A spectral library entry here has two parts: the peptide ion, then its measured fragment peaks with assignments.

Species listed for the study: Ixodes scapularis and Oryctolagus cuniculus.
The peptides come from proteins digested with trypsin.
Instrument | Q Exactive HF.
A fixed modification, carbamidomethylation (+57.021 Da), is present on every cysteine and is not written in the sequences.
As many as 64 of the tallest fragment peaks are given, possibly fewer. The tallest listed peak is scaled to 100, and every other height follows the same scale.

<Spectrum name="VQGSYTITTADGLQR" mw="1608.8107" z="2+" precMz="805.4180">
<ms2>
<Peak peak_mz="861.449" relInt="100" assignment="y8"/>
<Peak peak_mz="473.287" relInt="65" assignment="y4"/>
<Peak peak_mz="1075.583" relInt="47" assignment="y10"/>
<Peak peak_mz="1382.700" relInt="40" assignment="y13"/>
<Peak peak_mz="228.136" relInt="37" assignment="b2"/>
<Peak peak_mz="974.535" relInt="36" assignment="y9"/>
<Peak peak_mz="760.399" relInt="36" assignment="y7"/>
<Peak peak_mz="250.120" relInt="27"/>
<Peak peak_mz="761.417" relInt="23"/>
<Peak peak_mz="659.352" relInt="22" assignment="y6"/>
<Peak peak_mz="211.109" relInt="20" assignment="b2-NH3"/>
<Peak peak_mz="136.077" relInt="19" assignment="immonium Y"/>
<Peak peak_mz="1238.645" relInt="18" assignment="y11"/>
<Peak peak_mz="588.315" relInt="17" assignment="y5"/>
<Peak peak_mz="117.103" relInt="15"/>
<Peak peak_mz="1013.937" relInt="14"/>
<Peak peak_mz="122.082" relInt="14"/>
<Peak peak_mz="433.217" relInt="13"/>
<Peak peak_mz="391.200" relInt="12"/>
<Peak peak_mz="278.115" relInt="12"/>
<Peak peak_mz="285.158" relInt="12" assignment="b3"/>
<Peak peak_mz="502.194" relInt="10"/>
<Peak peak_mz="175.120" relInt="10" assignment="y1"/>
<Peak peak_mz="374.138" relInt="10"/>
<Peak peak_mz="820.457" relInt="9"/>
<Peak peak_mz="391.162" relInt="9"/>
<Peak peak_mz="354.180" relInt="8" assignment="b4-H2O"/>
<Peak peak_mz="194.083" relInt="8"/>
<Peak peak_mz="1325.685" relInt="8" assignment="y12"/>
<Peak peak_mz="787.410" relInt="7"/>
<Peak peak_mz="728.304" relInt="7"/>
<Peak peak_mz="727.810" relInt="7"/>
<Peak peak_mz="186.089" relInt="7" assignment="internal QG"/>
<Peak peak_mz="906.388" relInt="6"/>
<Peak peak_mz="255.110" relInt="6"/>
<Peak peak_mz="949.404" relInt="6"/>
<Peak peak_mz="961.899" relInt="6"/>
<Peak peak_mz="1070.476" relInt="6"/>
<Peak peak_mz="303.180" relInt="6" assignment="y2"/>
<Peak peak_mz="233.093" relInt="6"/>
<Peak peak_mz="129.103" relInt="6"/>
<Peak peak_mz="372.192" relInt="5" assignment="b4"/>
<Peak peak_mz="418.174" relInt="5"/>
<Peak peak_mz="290.116" relInt="5"/>
<Peak peak_mz="504.250" relInt="5"/>
<Peak peak_mz="1086.463" relInt="5"/>
<Peak peak_mz="692.298" relInt="5"/>
<Peak peak_mz="1364.704" relInt="5"/>
<Peak peak_mz="849.841" relInt="5"/>
<Peak peak_mz="1173.490" relInt="5"/>
<Peak peak_mz="464.291" relInt="5"/>
<Peak peak_mz="226.120" relInt="5"/>
<Peak peak_mz="624.791" relInt="5"/>
<Peak peak_mz="346.180" relInt="5"/>
<Peak peak_mz="517.243" relInt="5" assignment="b5-H2O"/>
<Peak peak_mz="327.169" relInt="5"/>
<Peak peak_mz="583.253" relInt="5"/>
<Peak peak_mz="840.839" relInt="5"/>
<Peak peak_mz="490.234" relInt="4"/>
<Peak peak_mz="731.378" relInt="4" assignment="b7-H2O"/>
<Peak peak_mz="746.884" relInt="4" assignment="y14-H2O++"/>
<Peak peak_mz="487.225" relInt="4"/>
<Peak peak_mz="507.259" relInt="4"/>
<Peak peak_mz="618.290" relInt="4" assignment="b6-H2O"/>
</ms2>
</Spectrum>
Assignment confidence: very high

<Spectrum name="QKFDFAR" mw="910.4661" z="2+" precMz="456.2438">
<ms2>
<Peak peak_mz="122.082" relInt="100"/>
<Peak peak_mz="129.103" relInt="22"/>
<Peak peak_mz="86.097" relInt="11"/>
<Peak peak_mz="84.082" relInt="11" assignment="immonium K-NH3"/>
<Peak peak_mz="120.082" relInt="9" assignment="immonium F"/>
<Peak peak_mz="104.072" relInt="9"/>
<Peak peak_mz="655.325" relInt="7" assignment="y5"/>
<Peak peak_mz="393.227" relInt="7" assignment="y3"/>
<Peak peak_mz="447.237" relInt="7" assignment="p-H2O++"/>
<Peak peak_mz="239.152" relInt="7" assignment="b2-H2O"/>
<Peak peak_mz="240.136" relInt="5" assignment="b2-NH3"/>
<Peak peak_mz="175.120" relInt="5" assignment="y1"/>
<Peak peak_mz="72.082" relInt="5"/>
<Peak peak_mz="508.254" relInt="5" assignment="y4"/>
<Peak peak_mz="144.065" relInt="4"/>
<Peak peak_mz="222.125" relInt="4"/>
<Peak peak_mz="70.066" relInt="3"/>
<Peak peak_mz="325.215" relInt="3"/>
<Peak peak_mz="84.045" relInt="3" assignment="immonium Q-NH3"/>
<Peak peak_mz="92.514" relInt="3"/>
<Peak peak_mz="110.072" relInt="3"/>
<Peak peak_mz="136.076" relInt="3"/>
<Peak peak_mz="294.953" relInt="3"/>
<Peak peak_mz="74.061" relInt="2"/>
<Peak peak_mz="207.114" relInt="2"/>
<Peak peak_mz="253.087" relInt="2"/>
<Peak peak_mz="83.061" relInt="2"/>
<Peak peak_mz="246.157" relInt="2" assignment="y2"/>
<Peak peak_mz="130.087" relInt="1"/>
<Peak peak_mz="101.072" relInt="1" assignment="a1"/>
<Peak peak_mz="296.068" relInt="1"/>
<Peak peak_mz="218.150" relInt="1"/>
<Peak peak_mz="199.182" relInt="1"/>
<Peak peak_mz="392.214" relInt="1" assignment="y6++"/>
</ms2>
</Spectrum>
Assignment confidence: very high

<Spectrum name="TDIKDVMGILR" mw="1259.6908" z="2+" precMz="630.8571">
<ms2>
<Peak peak_mz="803.450" relInt="100" assignment="y7"/>
<Peak peak_mz="129.103" relInt="98"/>
<Peak peak_mz="688.422" relInt="36" assignment="y6"/>
<Peak peak_mz="589.353" relInt="31" assignment="y5"/>
<Peak peak_mz="466.277" relInt="30" assignment="y8++"/>
<Peak peak_mz="931.546" relInt="28" assignment="y8"/>
<Peak peak_mz="217.083" relInt="25" assignment="b2"/>
<Peak peak_mz="522.819" relInt="24" assignment="y9++"/>
<Peak peak_mz="458.314" relInt="21" assignment="y4"/>
<Peak peak_mz="274.189" relInt="18"/>
<Peak peak_mz="136.077" relInt="18"/>
<Peak peak_mz="175.120" relInt="17" assignment="y1"/>
<Peak peak_mz="223.109" relInt="15"/>
<Peak peak_mz="242.188" relInt="14" assignment="internal IK"/>
<Peak peak_mz="122.082" relInt="8"/>
<Peak peak_mz="120.082" relInt="7"/>
<Peak peak_mz="573.290" relInt="7" assignment="b5"/>
<Peak peak_mz="861.518" relInt="7"/>
<Peak peak_mz="288.205" relInt="6" assignment="y2"/>
<Peak peak_mz="189.088" relInt="6" assignment="a2"/>
<Peak peak_mz="457.764" relInt="6" assignment="y8-NH3++"/>
<Peak peak_mz="147.114" relInt="6"/>
<Peak peak_mz="171.078" relInt="6"/>
<Peak peak_mz="357.216" relInt="5" assignment="internal DIK"/>
<Peak peak_mz="464.253" relInt="5"/>
<Peak peak_mz="279.135" relInt="5"/>
<Peak peak_mz="559.328" relInt="5"/>
<Peak peak_mz="1044.626" relInt="5" assignment="y9"/>
<Peak peak_mz="330.168" relInt="4" assignment="b3"/>
<Peak peak_mz="110.072" relInt="4"/>
<Peak peak_mz="610.350" relInt="4"/>
<Peak peak_mz="169.135" relInt="4"/>
<Peak peak_mz="623.337" relInt="4"/>
<Peak peak_mz="130.087" relInt="4"/>
<Peak peak_mz="555.281" relInt="4" assignment="b5-H2O"/>
<Peak peak_mz="446.239" relInt="4"/>
<Peak peak_mz="226.121" relInt="3"/>
<Peak peak_mz="244.131" relInt="3" assignment="internal KD"/>
<Peak peak_mz="260.199" relInt="3"/>
<Peak peak_mz="129.067" relInt="3"/>
<Peak peak_mz="890.411" relInt="3"/>
<Peak peak_mz="127.088" relInt="3"/>
<Peak peak_mz="271.179" relInt="3" assignment="y2-NH3"/>
<Peak peak_mz="371.196" relInt="3"/>
<Peak peak_mz="621.850" relInt="3" assignment="p-H2O++"/>
<Peak peak_mz="201.125" relInt="3"/>
<Peak peak_mz="672.360" relInt="3" assignment="b6"/>
<Peak peak_mz="158.093" relInt="3" assignment="y1-NH3"/>
<Peak peak_mz="401.287" relInt="3" assignment="y3"/>
<Peak peak_mz="197.166" relInt="2"/>
<Peak peak_mz="197.129" relInt="2"/>
<Peak peak_mz="272.126" relInt="2"/>
<Peak peak_mz="644.357" relInt="2"/>
<Peak peak_mz="580.332" relInt="2" assignment="y10++"/>
<Peak peak_mz="727.344" relInt="2"/>
<Peak peak_mz="233.131" relInt="2"/>
<Peak peak_mz="261.126" relInt="2"/>
<Peak peak_mz="729.433" relInt="2"/>
<Peak peak_mz="284.164" relInt="2"/>
<Peak peak_mz="572.324" relInt="2" assignment="y5-NH3"/>
<Peak peak_mz="1003.500" relInt="2"/>
<Peak peak_mz="91.055" relInt="2"/>
<Peak peak_mz="183.150" relInt="2"/>
<Peak peak_mz="339.205" relInt="2"/>
</ms2>
</Spectrum>
Assignment confidence: very high

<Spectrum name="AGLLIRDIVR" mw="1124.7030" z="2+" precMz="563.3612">
<ms2>
<Peak peak_mz="122.082" relInt="100"/>
<Peak peak_mz="86.097" relInt="46" assignment="immonium L/I"/>
<Peak peak_mz="187.109" relInt="44"/>
<Peak peak_mz="175.120" relInt="25" assignment="y1"/>
<Peak peak_mz="120.082" relInt="19"/>
<Peak peak_mz="387.273" relInt="15" assignment="y3"/>
<Peak peak_mz="104.072" relInt="14"/>
<Peak peak_mz="739.451" relInt="13" assignment="b7"/>
<Peak peak_mz="129.103" relInt="12"/>
<Peak peak_mz="136.077" relInt="12"/>
<Peak peak_mz="183.150" relInt="11"/>
<Peak peak_mz="110.072" relInt="10"/>
<Peak peak_mz="127.087" relInt="10"/>
<Peak peak_mz="84.082" relInt="8"/>
<Peak peak_mz="713.437" relInt="8"/>
<Peak peak_mz="242.151" relInt="7" assignment="b3"/>
<Peak peak_mz="84.045" relInt="7"/>
<Peak peak_mz="499.304" relInt="6"/>
<Peak peak_mz="159.093" relInt="6"/>
<Peak peak_mz="951.605" relInt="6" assignment="b9"/>
<Peak peak_mz="754.463" relInt="5" assignment="y6-NH3"/>
<Peak peak_mz="185.166" relInt="4"/>
<Peak peak_mz="215.104" relInt="4"/>
<Peak peak_mz="187.145" relInt="4"/>
<Peak peak_mz="142.087" relInt="4"/>
<Peak peak_mz="169.099" relInt="4"/>
<Peak peak_mz="87.056" relInt="4"/>
<Peak peak_mz="441.345" relInt="4"/>
<Peak peak_mz="698.364" relInt="4"/>
<Peak peak_mz="867.547" relInt="4" assignment="y7-NH3"/>
<Peak peak_mz="102.056" relInt="4"/>
<Peak peak_mz="211.145" relInt="4"/>
<Peak peak_mz="147.114" relInt="4"/>
<Peak peak_mz="923.604" relInt="3" assignment="a9"/>
<Peak peak_mz="599.300" relInt="3"/>
<Peak peak_mz="175.091" relInt="3"/>
<Peak peak_mz="158.094" relInt="3" assignment="y1-NH3"/>
<Peak peak_mz="133.087" relInt="3"/>
<Peak peak_mz="89.061" relInt="3"/>
<Peak peak_mz="130.087" relInt="3"/>
<Peak peak_mz="641.373" relInt="3" assignment="y5-NH3"/>
<Peak peak_mz="88.040" relInt="3" assignment="immonium D"/>
<Peak peak_mz="116.072" relInt="3"/>
<Peak peak_mz="189.088" relInt="3"/>
<Peak peak_mz="201.125" relInt="3"/>
<Peak peak_mz="157.135" relInt="3"/>
<Peak peak_mz="101.072" relInt="3" assignment="a2"/>
<Peak peak_mz="502.302" relInt="3" assignment="y4"/>
<Peak peak_mz="355.237" relInt="2" assignment="b4"/>
<Peak peak_mz="242.189" relInt="2"/>
<Peak peak_mz="143.119" relInt="2"/>
<Peak peak_mz="130.066" relInt="2"/>
<Peak peak_mz="199.182" relInt="2"/>
<Peak peak_mz="740.466" relInt="2"/>
<Peak peak_mz="554.850" relInt="2" assignment="p-NH3++"/>
<Peak peak_mz="215.141" relInt="1"/>
<Peak peak_mz="112.088" relInt="1" assignment="immonium R-NH3"/>
<Peak peak_mz="173.130" relInt="1"/>
<Peak peak_mz="327.242" relInt="1" assignment="a4"/>
<Peak peak_mz="171.114" relInt="1"/>
<Peak peak_mz="852.533" relInt="1" assignment="b8"/>
<Peak peak_mz="197.130" relInt="1"/>
<Peak peak_mz="157.110" relInt="1" assignment="y1-H2O"/>
<Peak peak_mz="199.072" relInt="1"/>
</ms2>
</Spectrum>
Assignment confidence: very high

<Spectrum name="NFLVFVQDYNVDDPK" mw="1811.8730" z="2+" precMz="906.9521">
<ms2>
<Peak peak_mz="375.205" relInt="100" assignment="b3"/>
<Peak peak_mz="262.121" relInt="43" assignment="b2"/>
<Peak peak_mz="234.125" relInt="34" assignment="a2"/>
<Peak peak_mz="136.077" relInt="34" assignment="immonium Y"/>
<Peak peak_mz="244.167" relInt="27" assignment="y2"/>
<Peak peak_mz="908.556" relInt="21"/>
<Peak peak_mz="243.157" relInt="21"/>
<Peak peak_mz="129.103" relInt="17" assignment="y1-H2O"/>
<Peak peak_mz="175.120" relInt="16"/>
<Peak peak_mz="1339.619" relInt="14" assignment="y11"/>
<Peak peak_mz="316.166" relInt="14"/>
<Peak peak_mz="474.274" relInt="12" assignment="b4"/>
<Peak peak_mz="308.090" relInt="11"/>
<Peak peak_mz="719.341" relInt="11"/>
<Peak peak_mz="358.178" relInt="11" assignment="b3-NH3"/>
<Peak peak_mz="201.125" relInt="11"/>
<Peak peak_mz="1076.478" relInt="11"/>
<Peak peak_mz="261.161" relInt="10" assignment="internal FL"/>
<Peak peak_mz="357.194" relInt="10" assignment="b3-H2O"/>
<Peak peak_mz="1093.483" relInt="10" assignment="y9"/>
<Peak peak_mz="1193.563" relInt="10"/>
<Peak peak_mz="197.130" relInt="10"/>
<Peak peak_mz="889.457" relInt="9"/>
<Peak peak_mz="965.442" relInt="9"/>
<Peak peak_mz="1096.478" relInt="9"/>
<Peak peak_mz="606.340" relInt="9"/>
<Peak peak_mz="1337.577" relInt="9"/>
<Peak peak_mz="1206.544" relInt="8"/>
<Peak peak_mz="996.535" relInt="8"/>
<Peak peak_mz="228.136" relInt="8" assignment="internal VQ"/>
<Peak peak_mz="226.157" relInt="5" assignment="y2-H2O"/>
<Peak peak_mz="147.114" relInt="5" assignment="y1"/>
<Peak peak_mz="776.450" relInt="5"/>
<Peak peak_mz="347.210" relInt="5" assignment="a3"/>
<Peak peak_mz="1205.514" relInt="5"/>
<Peak peak_mz="130.087" relInt="5" assignment="y1-NH3"/>
<Peak peak_mz="439.328" relInt="5"/>
<Peak peak_mz="477.252" relInt="5"/>
<Peak peak_mz="582.273" relInt="5"/>
<Peak peak_mz="949.405" relInt="4"/>
<Peak peak_mz="183.151" relInt="4"/>
<Peak peak_mz="219.151" relInt="4"/>
<Peak peak_mz="832.424" relInt="4"/>
<Peak peak_mz="923.471" relInt="4"/>
<Peak peak_mz="155.082" relInt="4"/>
<Peak peak_mz="213.162" relInt="4" assignment="internal LV"/>
<Peak peak_mz="687.341" relInt="4" assignment="y6"/>
<Peak peak_mz="1438.670" relInt="4"/>
<Peak peak_mz="185.166" relInt="4" assignment="internal LV-CO"/>
<Peak peak_mz="783.865" relInt="4"/>
<Peak peak_mz="226.121" relInt="4"/>
<Peak peak_mz="851.391" relInt="4"/>
<Peak peak_mz="169.098" relInt="4"/>
<Peak peak_mz="1078.515" relInt="4"/>
<Peak peak_mz="245.096" relInt="4" assignment="b2-NH3"/>
<Peak peak_mz="159.093" relInt="4"/>
<Peak peak_mz="876.396" relInt="4"/>
<Peak peak_mz="175.087" relInt="4"/>
<Peak peak_mz="127.088" relInt="4"/>
<Peak peak_mz="1094.519" relInt="4"/>
<Peak peak_mz="603.246" relInt="4"/>
<Peak peak_mz="824.423" relInt="4"/>
<Peak peak_mz="215.140" relInt="4"/>
<Peak peak_mz="864.448" relInt="4"/>
</ms2>
</Spectrum>
Assignment confidence: very high